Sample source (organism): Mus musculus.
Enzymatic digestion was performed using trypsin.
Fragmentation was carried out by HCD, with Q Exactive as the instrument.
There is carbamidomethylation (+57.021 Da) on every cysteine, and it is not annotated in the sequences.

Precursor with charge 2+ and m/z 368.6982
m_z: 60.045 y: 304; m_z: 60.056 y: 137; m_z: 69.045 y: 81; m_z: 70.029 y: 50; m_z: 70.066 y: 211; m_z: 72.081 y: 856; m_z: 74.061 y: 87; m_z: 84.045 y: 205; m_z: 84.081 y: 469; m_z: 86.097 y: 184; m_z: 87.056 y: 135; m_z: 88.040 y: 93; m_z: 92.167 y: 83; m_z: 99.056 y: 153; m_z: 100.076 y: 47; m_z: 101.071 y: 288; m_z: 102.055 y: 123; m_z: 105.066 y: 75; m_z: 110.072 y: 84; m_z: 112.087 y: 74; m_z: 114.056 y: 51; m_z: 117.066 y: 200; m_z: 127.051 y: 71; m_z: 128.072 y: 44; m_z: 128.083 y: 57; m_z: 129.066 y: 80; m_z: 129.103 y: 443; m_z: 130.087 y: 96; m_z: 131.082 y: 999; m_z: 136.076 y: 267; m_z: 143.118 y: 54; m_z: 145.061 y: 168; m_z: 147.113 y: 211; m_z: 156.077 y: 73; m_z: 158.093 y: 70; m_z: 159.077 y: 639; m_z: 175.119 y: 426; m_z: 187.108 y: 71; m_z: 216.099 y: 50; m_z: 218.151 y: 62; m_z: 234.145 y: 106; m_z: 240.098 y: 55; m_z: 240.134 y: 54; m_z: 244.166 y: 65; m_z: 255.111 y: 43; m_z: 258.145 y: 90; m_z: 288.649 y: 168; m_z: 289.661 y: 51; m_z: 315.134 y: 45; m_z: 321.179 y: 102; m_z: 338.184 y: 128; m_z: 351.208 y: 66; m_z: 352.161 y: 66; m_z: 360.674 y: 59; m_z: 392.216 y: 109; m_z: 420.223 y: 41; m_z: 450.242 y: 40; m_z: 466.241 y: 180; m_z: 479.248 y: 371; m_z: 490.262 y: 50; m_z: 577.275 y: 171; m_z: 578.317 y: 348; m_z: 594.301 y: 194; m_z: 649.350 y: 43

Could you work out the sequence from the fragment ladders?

The precursor ion (m/z 368.6982, charge 2+) has a neutral mass of 735.382 Da.

Stepping through the y ions from the C-terminus, beginning from water plus a proton (19.018):
y1 147.113: +128.095 = K
y2 234.145: +87.032 = S
y3 321.179: +87.034 = S
y4 392.216: +71.037 = A
y5 479.248: +87.032 = S
y6 578.317: +99.069 = V
y7 649.350: +71.033 = A
Final y -> MH+: 87.04 = S

b ladder, read from the N-terminal end, beginning with a proton (1.007):
b2 159.077: +158.070 = a gap, perhaps A + S, or G + T
b3 258.145: +99.068 = V

Record: peptide SAVSASSK, matched; mass 735.376 Da, calculated.

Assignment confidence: firm
Matched peaks: 131.082: a(2) | 72.081: Imm-V | 159.077: b(2) | 84.081: Imm-K-NH3 | 129.103: y(1)-H2O | 479.248: y(5) | 578.317: y(6) | 60.045: a(1) | 147.113: y(1) | 392.216: y(4) | 234.145: y(2) | 321.179: y(3) | 130.087: y(1)-NH3 | 258.145: b(3) | 187.108: internal VS | 240.134: b(3)-H2O | 289.661: y(6)^2+ | 649.350: y(7)